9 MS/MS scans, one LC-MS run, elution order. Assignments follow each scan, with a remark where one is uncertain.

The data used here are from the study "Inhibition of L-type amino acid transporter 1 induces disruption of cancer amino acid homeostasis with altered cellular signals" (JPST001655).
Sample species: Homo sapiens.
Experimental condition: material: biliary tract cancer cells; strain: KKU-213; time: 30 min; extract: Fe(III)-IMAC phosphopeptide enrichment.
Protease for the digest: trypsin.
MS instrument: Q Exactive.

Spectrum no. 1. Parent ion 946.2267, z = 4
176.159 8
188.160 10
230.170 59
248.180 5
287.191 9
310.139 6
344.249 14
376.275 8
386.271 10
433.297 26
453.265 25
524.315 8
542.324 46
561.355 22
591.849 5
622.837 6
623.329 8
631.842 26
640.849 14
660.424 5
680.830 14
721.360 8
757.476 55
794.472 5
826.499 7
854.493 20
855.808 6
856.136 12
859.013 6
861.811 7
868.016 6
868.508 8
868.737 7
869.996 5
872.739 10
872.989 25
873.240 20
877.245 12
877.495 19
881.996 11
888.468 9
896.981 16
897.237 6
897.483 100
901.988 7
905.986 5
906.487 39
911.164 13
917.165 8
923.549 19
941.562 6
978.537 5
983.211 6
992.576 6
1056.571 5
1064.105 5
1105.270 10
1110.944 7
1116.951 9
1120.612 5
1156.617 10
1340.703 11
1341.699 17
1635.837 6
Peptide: [+229.1629]-RSS[+79.9663]PSARPPDVPGQQPQAAK[+229.1629]S[+79.9663]PS[+79.9663]PVQGK[+229.1629]
P(correct): 0.70
Close rivals: [+229.1629]-RS[+79.9663]SPSARPPDVPGQQPQAAK[+229.1629]S[+79.9663]PS[+79.9663]PVQGK[+229.1629] (0.10); [+229.1629]-RSSPS[+79.9663]ARPPDVPGQQPQAAK[+229.1629]S[+79.9663]PS[+79.9663]PVQGK[+229.1629] (0.05); other (0.15)
The fragments leave the site open.
Measured neutral mass: 3780.878 Da
Peaks accounted for, assuming the first:
176.159 8 none
188.160 10 none
230.170 59 tag ion
248.180 5 none
287.191 9 none
310.139 6 int. PPD
344.249 14 none
376.275 8 y1
386.271 10 b1
433.297 26 y2
453.265 25 none
524.315 8 none
542.324 46 b3-H3PO4
561.355 22 y3
591.849 5 none
622.837 6 none
623.329 8 none
631.842 26 b10-H3PO4²⁺
640.849 14 none
660.424 5 y4
680.830 14 b10²⁺
721.360 8 b11-H2O²⁺
757.476 55 y5
794.472 5 none
826.499 7 y6-H3PO4
854.493 20 none
855.808 6 none
856.136 12 none
859.013 6 none
861.811 7 none
868.016 6 none
868.508 8 none
868.737 7 none
869.996 5 none
872.739 10 none
872.989 25 none
873.240 20 none
877.245 12 none
877.495 19 none
881.996 11 none
888.468 9 none
896.981 16 none
897.237 6 none
897.483 100 none
901.988 7 none
905.986 5 none
906.487 39 none
911.164 13 none
917.165 8 none
923.549 19 y7-H3PO4
941.562 6 none
978.537 5 none
983.211 6 none
992.576 6 none
1056.571 5 none
1064.105 5 none
1105.270 10 none
1110.944 7 none
1116.951 9 none
1120.612 5 none
1156.617 10 none
1340.703 11 none
1341.699 17 none
1635.837 6 none

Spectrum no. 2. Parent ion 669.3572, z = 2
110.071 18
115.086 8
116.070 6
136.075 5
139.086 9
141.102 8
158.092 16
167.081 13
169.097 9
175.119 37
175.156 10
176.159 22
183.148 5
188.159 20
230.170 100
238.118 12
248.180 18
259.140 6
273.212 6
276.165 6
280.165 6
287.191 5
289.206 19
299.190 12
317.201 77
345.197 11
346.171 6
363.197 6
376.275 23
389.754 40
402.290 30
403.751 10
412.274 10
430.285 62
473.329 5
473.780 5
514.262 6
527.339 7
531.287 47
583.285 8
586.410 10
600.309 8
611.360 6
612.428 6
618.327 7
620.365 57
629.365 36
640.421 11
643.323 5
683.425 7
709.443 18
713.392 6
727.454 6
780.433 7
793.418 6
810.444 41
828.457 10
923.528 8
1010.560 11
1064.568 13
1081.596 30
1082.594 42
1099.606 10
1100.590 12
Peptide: [+229.1629]-SLPLS[+79.9663]PASTR
P(correct): 0.99
Close rivals: -
Error: +3.3 ppm
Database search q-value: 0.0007
Measured neutral mass: 1336.700 Da
Peaks accounted for:
110.071 18 none
115.086 8 none
116.070 6 none
136.075 5 none
139.086 9 none
141.102 8 int. PA-CO
158.092 16 y1-NH3
167.081 13 none
169.097 9 int. PA
175.119 37 y1
175.156 10 none
176.159 22 none
183.148 5 none
188.159 20 none
230.170 100 tag ion
238.118 12 none
248.180 18 none
259.140 6 y2-NH3
273.212 6 none
276.165 6 y2
280.165 6 none
287.191 5 none
289.206 19 a1
299.190 12 none
317.201 77 b1
345.197 11 none
346.171 6 y3-NH3
363.197 6 y3
376.275 23 none
389.754 40 none
402.290 30 a2
403.751 10 none
412.274 10 b2-H2O
430.285 62 b2
473.329 5 none
473.780 5 none
514.262 6 y5-NH3
527.339 7 b3
531.287 47 y5
583.285 8 none
586.410 10 none
600.309 8 y6-H3PO4
611.360 6 none
612.428 6 a4
618.327 7 none
620.365 57 precursor-H3PO4²⁺
629.365 36 none
640.421 11 b4
643.323 5 none
683.425 7 none
709.443 18 b5-H3PO4
713.392 6 y7-H3PO4
727.454 6 none
780.433 7 none
793.418 6 none
810.444 41 y8-H3PO4
828.457 10 none
923.528 8 y9-H3PO4
1010.560 11 none
1064.568 13 none
1081.596 30 none
1082.594 42 none
1099.606 10 none
1100.590 12 none

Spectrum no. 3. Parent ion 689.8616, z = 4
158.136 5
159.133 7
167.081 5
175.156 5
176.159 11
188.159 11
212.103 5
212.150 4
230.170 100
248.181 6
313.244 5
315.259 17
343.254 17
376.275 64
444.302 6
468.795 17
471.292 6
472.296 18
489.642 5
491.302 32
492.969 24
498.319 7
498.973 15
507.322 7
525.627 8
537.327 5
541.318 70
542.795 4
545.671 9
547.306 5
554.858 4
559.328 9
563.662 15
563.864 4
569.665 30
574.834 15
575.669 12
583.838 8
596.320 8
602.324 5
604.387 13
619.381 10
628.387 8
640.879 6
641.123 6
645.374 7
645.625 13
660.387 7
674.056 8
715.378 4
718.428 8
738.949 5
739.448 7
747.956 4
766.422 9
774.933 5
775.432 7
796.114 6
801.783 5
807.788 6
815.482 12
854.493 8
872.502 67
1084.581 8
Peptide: [+229.1629]-IES[+79.9663]PK[+229.1629]LERT[+79.9663]PN[+0.9840]GPNIDK[+229.1629]
P(correct): 0.90
Close rivals: -
Error: +0.2 ppm
Measured neutral mass: 2755.417 Da
Peaks accounted for:
158.136 5 none
159.133 7 none
167.081 5 none
175.156 5 none
176.159 11 none
188.159 11 none
212.103 5 int. PN
212.150 4 none
230.170 100 tag ion
248.181 6 none
313.244 5 none
315.259 17 a1
343.254 17 b1
376.275 64 y1
444.302 6 a2
468.795 17 none
471.292 6 none
472.296 18 b2
489.642 5 none
491.302 32 y2
492.969 24 none
498.319 7 b5-H3PO4²⁺
498.973 15 none
507.322 7 none
525.627 8 none
537.327 5 none
541.318 70 b3-H3PO4
542.795 4 y8²⁺
545.671 9 none
547.306 5 b5²⁺
554.858 4 b6-H3PO4²⁺
559.328 9 none
563.662 15 none
563.864 4 none
569.665 30 none
574.834 15 none
575.669 12 none
583.838 8 none
596.320 8 none
602.324 5 none
604.387 13 y3
619.381 10 b7-H3PO4²⁺
628.387 8 none
640.879 6 none
641.123 6 none
645.374 7 none
645.625 13 none
660.387 7 none
674.056 8 none
715.378 4 none
718.428 8 y4
738.949 5 none
739.448 7 none
747.956 4 none
766.422 9 none
774.933 5 none
775.432 7 none
796.114 6 none
801.783 5 none
807.788 6 none
815.482 12 y5
854.493 8 y6-H2O
872.502 67 y6
1084.581 8 y8

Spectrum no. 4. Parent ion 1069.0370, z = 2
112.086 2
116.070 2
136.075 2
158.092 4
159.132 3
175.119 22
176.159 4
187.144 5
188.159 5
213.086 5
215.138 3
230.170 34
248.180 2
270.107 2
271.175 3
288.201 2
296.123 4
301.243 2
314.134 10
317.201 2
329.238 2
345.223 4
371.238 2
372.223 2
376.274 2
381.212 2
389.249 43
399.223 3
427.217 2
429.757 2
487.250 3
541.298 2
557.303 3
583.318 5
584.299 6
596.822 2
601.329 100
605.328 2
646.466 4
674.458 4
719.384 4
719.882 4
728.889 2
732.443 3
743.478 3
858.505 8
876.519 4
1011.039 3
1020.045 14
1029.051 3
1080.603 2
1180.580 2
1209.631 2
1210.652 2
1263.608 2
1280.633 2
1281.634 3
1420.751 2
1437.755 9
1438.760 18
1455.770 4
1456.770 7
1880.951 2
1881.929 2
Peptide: [+229.1629]-SK[+229.1629]S[+79.9663]DSYTLDPDTLR isolated at M+1
P(correct): 0.90
Close rivals: [+229.1629]-SK[+229.1629]SDS[+79.9663]YTLDPDTLR isolated at M+1 (0.05)
The fragments leave the site open.
Measured neutral mass: 2136.059 Da (M+1 peak)
Peaks accounted for, assuming the first:
112.086 2 imm. R-NH3
116.070 2 none
136.075 2 imm. Y
158.092 4 y1-NH3
159.132 3 none
175.119 22 y1
176.159 4 none
187.144 5 int. TL-CO
188.159 5 none
213.086 5 int. DP
215.138 3 int. TL
230.170 34 tag ion
248.180 2 none
270.107 2 none
271.175 3 y2-NH3
288.201 2 y2
296.123 4 int. PDT-H2O
301.243 2 none
314.134 10 int. PDT
317.201 2 b1
329.238 2 none
345.223 4 none
371.238 2 y3-H2O
372.223 2 y3-NH3
376.274 2 none
381.212 2 none
389.249 43 y3
399.223 3 none
427.217 2 int. TLDP
429.757 2 none
487.250 3 y4-NH3
541.298 2 none
557.303 3 none
583.318 5 y5-H2O
584.299 6 y5-NH3
596.822 2 none
601.329 100 y5
605.328 2 b7-H3PO4²⁺
646.466 4 a2
674.458 4 b2
719.384 4 b9-H3PO4²⁺
719.882 4 b9-H3PO4²⁺ 13C
728.889 2 none
732.443 3 none
743.478 3 b3-H3PO4
858.505 8 b4-H3PO4
876.519 4 none
1011.039 3 none
1020.045 14 none
1029.051 3 none
1080.603 2 none
1180.580 2 y10
1209.631 2 none
1210.652 2 none
1263.608 2 none
1280.633 2 none
1281.634 3 none
1420.751 2 none
1437.755 9 b9-H3PO4
1438.760 18 b9-H3PO4 13C
1455.770 4 none
1456.770 7 none
1880.951 2 none
1881.929 2 none

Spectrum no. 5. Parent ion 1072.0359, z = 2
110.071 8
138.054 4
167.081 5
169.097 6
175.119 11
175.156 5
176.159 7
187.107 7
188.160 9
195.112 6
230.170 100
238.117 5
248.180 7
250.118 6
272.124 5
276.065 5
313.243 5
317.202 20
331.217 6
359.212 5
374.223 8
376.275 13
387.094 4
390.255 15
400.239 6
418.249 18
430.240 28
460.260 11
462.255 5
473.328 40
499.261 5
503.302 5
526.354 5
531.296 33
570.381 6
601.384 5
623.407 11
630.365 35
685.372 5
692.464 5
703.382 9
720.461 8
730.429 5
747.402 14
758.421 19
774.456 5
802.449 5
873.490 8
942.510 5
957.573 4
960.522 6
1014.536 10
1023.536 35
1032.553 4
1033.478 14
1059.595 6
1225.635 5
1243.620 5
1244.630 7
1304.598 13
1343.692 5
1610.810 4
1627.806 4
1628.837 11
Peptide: [+229.1629]-STPTSVASVVTSAES[+79.9663]PASR
P(correct): 0.95
Close rivals: -
Error: +7.6 ppm
Measured neutral mass: 2142.057 Da
Peaks accounted for:
110.071 8 none
138.054 4 none
167.081 5 none
169.097 6 none
175.119 11 y1
175.156 5 none
176.159 7 none
187.107 7 none
188.160 9 none
195.112 6 none
230.170 100 tag ion
238.117 5 none
248.180 7 none
250.118 6 none
272.124 5 none
276.065 5 none
313.243 5 none
317.202 20 b1
331.217 6 none
359.212 5 none
374.223 8 none
376.275 13 none
387.094 4 none
390.255 15 a2
400.239 6 b2-H2O
418.249 18 b2
430.240 28 y4
460.260 11 none
462.255 5 none
473.328 40 none
499.261 5 y5-H3PO4
503.302 5 none
526.354 5 none
531.296 33 none
570.381 6 none
601.384 5 none
623.407 11 none
630.365 35 none
685.372 5 b5-H2O
692.464 5 none
703.382 9 b5
720.461 8 none
730.429 5 none
747.402 14 none
758.421 19 none
774.456 5 a6
802.449 5 b6
873.490 8 b7
942.510 5 b8-H2O
957.573 4 none
960.522 6 b8
1014.536 10 none
1023.536 35 none
1032.553 4 none
1033.478 14 none
1059.595 6 b9
1225.635 5 none
1243.620 5 y13-H3PO4
1244.630 7 y13-H3PO4 13C
1304.598 13 none
1343.692 5 none
1610.810 4 none
1627.806 4 none
1628.837 11 none

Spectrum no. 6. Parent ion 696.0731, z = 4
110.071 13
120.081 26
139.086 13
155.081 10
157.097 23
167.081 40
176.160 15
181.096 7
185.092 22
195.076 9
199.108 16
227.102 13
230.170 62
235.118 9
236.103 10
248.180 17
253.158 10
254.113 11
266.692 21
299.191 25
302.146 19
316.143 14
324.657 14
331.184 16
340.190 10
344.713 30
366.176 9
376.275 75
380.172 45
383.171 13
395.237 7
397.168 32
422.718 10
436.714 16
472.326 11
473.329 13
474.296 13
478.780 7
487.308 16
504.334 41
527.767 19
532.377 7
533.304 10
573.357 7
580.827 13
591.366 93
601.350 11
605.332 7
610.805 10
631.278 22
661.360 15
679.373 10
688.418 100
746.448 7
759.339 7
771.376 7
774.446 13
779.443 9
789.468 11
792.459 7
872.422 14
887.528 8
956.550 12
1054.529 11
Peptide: [+229.1629]-S[+79.9663]PHQLLS[+79.9663]PSSFS[+79.9663]PSATPSQK[+229.1629]
P(correct): 0.55
Close rivals: [+229.1629]-S[+79.9663]PHQLLS[+79.9663]PSS[+79.9663]FSPSATPSQK[+229.1629] (0.20); [+229.1629]-S[+79.9663]PHQLLS[+79.9663]PS[+79.9663]SFSPSATPSQK[+229.1629] (0.15); [+229.1629]-S[+79.9663]PHQLLS[+79.9663]PSSFSPS[+79.9663]ATPSQK[+229.1629] (0.10)
The fragments leave the site open.
Measured neutral mass: 2780.263 Da
Peaks accounted for, assuming the first:
110.071 13 imm. H
120.081 26 imm. F
139.086 13 none
155.081 10 none
157.097 23 int. PS-CO
167.081 40 int. PS-H2O
176.160 15 none
181.096 7 int. TP-H2O
185.092 22 int. PS
195.076 9 none
199.108 16 int. TP
227.102 13 none
230.170 62 tag ion
235.118 9 int. PH
236.103 10 none
248.180 17 none
253.158 10 none
254.113 11 none
266.692 21 none
299.191 25 none
302.146 19 none
316.143 14 b3²⁺
324.657 14 none
331.184 16 b4-H3PO4²⁺
340.190 10 none
344.713 30 y4²⁺
366.176 9 none
376.275 75 y1
380.172 45 b4²⁺
383.171 13 none
395.237 7 y5²⁺
397.168 32 b1
422.718 10 none
436.714 16 b5²⁺
472.326 11 none
473.329 13 none
474.296 13 none
478.780 7 none
487.308 16 y2-NH3
504.334 41 y2
527.767 19 b7-H3PO4²⁺
532.377 7 none
533.304 10 b3-H3PO4
573.357 7 y3-H2O
580.827 13 none
591.366 93 y3
601.350 11 none
605.332 7 none
610.805 10 none
631.278 22 b3
661.360 15 b4-H3PO4
679.373 10 none
688.418 100 y4
746.448 7 none
759.339 7 b4
771.376 7 none
774.446 13 b5-H3PO4
779.443 9 none
789.468 11 y5
792.459 7 none
872.422 14 b5
887.528 8 b6-H3PO4
956.550 12 none
1054.529 11 b7-H3PO4

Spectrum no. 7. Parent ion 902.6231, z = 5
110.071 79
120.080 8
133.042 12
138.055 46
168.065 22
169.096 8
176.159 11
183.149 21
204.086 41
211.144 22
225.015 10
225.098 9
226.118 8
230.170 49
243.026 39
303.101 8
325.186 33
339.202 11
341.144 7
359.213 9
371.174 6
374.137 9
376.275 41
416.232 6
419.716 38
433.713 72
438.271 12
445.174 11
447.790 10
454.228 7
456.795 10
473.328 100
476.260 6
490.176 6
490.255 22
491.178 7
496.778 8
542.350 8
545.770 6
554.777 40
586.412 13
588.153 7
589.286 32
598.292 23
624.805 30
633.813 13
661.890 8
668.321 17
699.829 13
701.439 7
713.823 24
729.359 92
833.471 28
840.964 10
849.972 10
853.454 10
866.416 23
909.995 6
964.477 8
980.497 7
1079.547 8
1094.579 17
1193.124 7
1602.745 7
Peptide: [+229.1629]-EGPTDHLESAC[+57.0215]PLNLPLQNN[+0.9840]HTAADM[+15.9949]YLS[+79.9663]PVRS[+79.9663]PK[+229.1629] isolated at M+1
P(correct): 0.25
Close rivals: [+229.1629]-EGPTDHLESAC[+57.0215]PLNLPLQN[+0.9840]NHTAADM[+15.9949]YLS[+79.9663]PVRS[+79.9663]PK[+229.1629] isolated at M+1 (0.20); [+229.1629]-EGPTDHLESAC[+57.0215]PLN[+0.9840]LPLQNNHTAADM[+15.9949]YLS[+79.9663]PVRS[+79.9663]PK[+229.1629] isolated at M+1 (0.15); [+229.1629]-EGPTDHLESAC[+57.0215]PLNLPLQNNHTAADM[+15.9949]YLS[+79.9663]PVRS[+79.9663]PK[+229.1629] isolated at M+2 (0.10); other (0.30)
The 1 Da shift has two readings: isotope or deamidation.
Measured neutral mass: 4508.079 Da (M+1 peak)
Peaks accounted for, assuming the first:
110.071 79 imm. H
120.080 8 none
133.042 12 imm. C(cam)
138.055 46 none
168.065 22 none
169.096 8 none
176.159 11 none
183.149 21 int. PL-CO
204.086 41 none
211.144 22 int. PL
225.015 10 none
225.098 9 none
226.118 8 none
230.170 49 tag ion
243.026 39 none
303.101 8 none
325.186 33 int. PLN
339.202 11 int. PLQ
341.144 7 none
359.213 9 b1
371.174 6 int. C[+57.0215]PL
374.137 9 none
376.275 41 y1
416.232 6 b2
419.716 38 none
433.713 72 b6²⁺
438.271 12 int. PLNL
445.174 11 none
447.790 10 y6-H3PO4²⁺
454.228 7 none
456.795 10 none
473.328 100 y2
476.260 6 none
490.176 6 none
490.255 22 b7²⁺
491.178 7 none
496.778 8 y6²⁺
542.350 8 y3-H3PO4
545.770 6 b8-H2O²⁺
554.777 40 b8²⁺
586.412 13 none
588.153 7 none
589.286 32 b9-H2O²⁺
598.292 23 b9²⁺
624.805 30 b10-H2O²⁺
633.813 13 b10²⁺
661.890 8 none
668.321 17 none
699.829 13 none
701.439 7 none
713.823 24 b11²⁺
729.359 92 b5
833.471 28 none
840.964 10 none
849.972 10 none
853.454 10 none
866.416 23 b6
909.995 6 none
964.477 8 none
980.497 7 none
1079.547 8 none
1094.579 17 none
1193.124 7 none
1602.745 7 none

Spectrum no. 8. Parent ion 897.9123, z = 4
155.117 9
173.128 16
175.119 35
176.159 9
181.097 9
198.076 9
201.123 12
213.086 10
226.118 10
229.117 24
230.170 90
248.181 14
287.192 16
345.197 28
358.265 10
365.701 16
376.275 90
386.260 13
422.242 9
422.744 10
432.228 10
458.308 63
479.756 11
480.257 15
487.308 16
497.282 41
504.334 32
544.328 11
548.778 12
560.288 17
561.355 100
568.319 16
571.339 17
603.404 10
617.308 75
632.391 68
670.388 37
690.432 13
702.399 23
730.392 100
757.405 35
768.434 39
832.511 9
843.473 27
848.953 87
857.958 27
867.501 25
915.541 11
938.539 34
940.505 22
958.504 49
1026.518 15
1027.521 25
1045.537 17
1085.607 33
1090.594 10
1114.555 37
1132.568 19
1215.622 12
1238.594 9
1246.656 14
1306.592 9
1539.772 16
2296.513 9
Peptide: [+229.1629]-DSQGLLDSSLMAS[+79.9663]GTAS[+79.9663]RSEDEESLAGQK[+229.1629] isolated at M+1
P(correct): 0.20
Close rivals: [+229.1629]-DSQGLLDSSLMAS[+79.9663]GTASRS[+79.9663]EDEESLAGQK[+229.1629] isolated at M+1 (0.20); [+229.1629]-DSQGLLDSSLMASGTAS[+79.9663]RS[+79.9663]EDEESLAGQK[+229.1629] isolated at M+1 (0.20); [+229.1629]-DSQGLLDSSLMAS[+79.9663]GT[+79.9663]ASRSEDEESLAGQK[+229.1629] isolated at M+1 (0.15); other (0.25)
The fragments leave the site open.
Measured neutral mass: 3587.620 Da (M+1 peak)
Peaks accounted for, assuming the first:
155.117 9 none
173.128 16 int. SL-CO
175.119 35 none
176.159 9 none
181.097 9 none
198.076 9 none
201.123 12 int. SL
213.086 10 none
226.118 10 none
229.117 24 int. LD
230.170 90 tag ion
248.181 14 none
287.192 16 none
345.197 28 b1
358.265 10 y1-H2O
365.701 16 none
376.275 90 y1
386.260 13 none
422.242 9 none
422.744 10 none
432.228 10 b2
458.308 63 none
479.756 11 none
480.257 15 none
487.308 16 y2-NH3
497.282 41 none
504.334 32 y2
544.328 11 y3-NH3
548.778 12 none
560.288 17 b3
561.355 100 y3
568.319 16 none
571.339 17 none
603.404 10 none
617.308 75 b4
632.391 68 y4
670.388 37 none
690.432 13 none
702.399 23 a5
730.392 100 b5
757.405 35 none
768.434 39 none
832.511 9 y6
843.473 27 b6
848.953 87 none
857.958 27 none
867.501 25 none
915.541 11 none
938.539 34 none
940.505 22 none
958.504 49 b7
1026.518 15 none
1027.521 25 b8-H2O
1045.537 17 b8
1085.607 33 none
1090.594 10 y8
1114.555 37 b9-H2O
1132.568 19 b9
1215.622 12 none
1238.594 9 none
1246.656 14 none
1306.592 9 none
1539.772 16 none
2296.513 9 none

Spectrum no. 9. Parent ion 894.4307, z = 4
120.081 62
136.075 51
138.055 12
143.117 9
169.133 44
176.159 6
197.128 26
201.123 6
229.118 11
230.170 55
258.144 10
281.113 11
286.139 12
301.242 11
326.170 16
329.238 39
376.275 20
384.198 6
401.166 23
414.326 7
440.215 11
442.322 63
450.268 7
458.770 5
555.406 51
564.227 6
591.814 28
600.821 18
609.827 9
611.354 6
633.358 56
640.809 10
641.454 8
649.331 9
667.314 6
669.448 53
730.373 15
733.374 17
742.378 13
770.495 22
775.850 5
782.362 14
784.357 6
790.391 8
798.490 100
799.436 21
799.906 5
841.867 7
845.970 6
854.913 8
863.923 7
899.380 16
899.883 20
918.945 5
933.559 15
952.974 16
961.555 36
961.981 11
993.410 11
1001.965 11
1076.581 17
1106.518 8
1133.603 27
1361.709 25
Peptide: [+229.1629]-VLLNEYN[+0.9840]GIDLPVENPADGT[+79.9663]RS[+79.9663]PSPC[+57.0215]K[+229.1629]
P(correct): 0.90
Close rivals: -
Error: +1.9 ppm
Measured neutral mass: 3573.694 Da
Peaks accounted for:
120.081 62 none
136.075 51 imm. Y
138.055 12 none
143.117 9 none
169.133 44 int. PV-CO
176.159 6 none
197.128 26 int. PV
201.123 6 int. ID-CO
229.118 11 int. ID
230.170 55 tag ion
258.144 10 none
281.113 11 none
286.139 12 int. N[+0.9840]GI
301.242 11 a1
326.170 16 int. DLP
329.238 39 b1
376.275 20 y1
384.198 6 none
401.166 23 int. N[+0.9840]GID
414.326 7 a2
440.215 11 int. PVEN
442.322 63 b2
450.268 7 none
458.770 5 none
555.406 51 b3
564.227 6 none
591.814 28 none
600.821 18 none
609.827 9 none
611.354 6 none
633.358 56 y3
640.809 10 y9-H3PO4²⁺
641.454 8 a4
649.331 9 none
667.314 6 none
669.448 53 b4
730.373 15 none
733.374 17 none
742.378 13 none
770.495 22 a5
775.850 5 none
782.362 14 y12-H3PO4²⁺
784.357 6 none
790.391 8 none
798.490 100 b5
799.436 21 y5-H2O
799.906 5 none
841.867 7 none
845.970 6 none
854.913 8 none
863.923 7 none
899.380 16 none
899.883 20 none
918.945 5 none
933.559 15 a6
952.974 16 none
961.555 36 b6
961.981 11 none
993.410 11 none
1001.965 11 y16-H3PO4²⁺
1076.581 17 b7
1106.518 8 none
1133.603 27 b8
1361.709 25 b10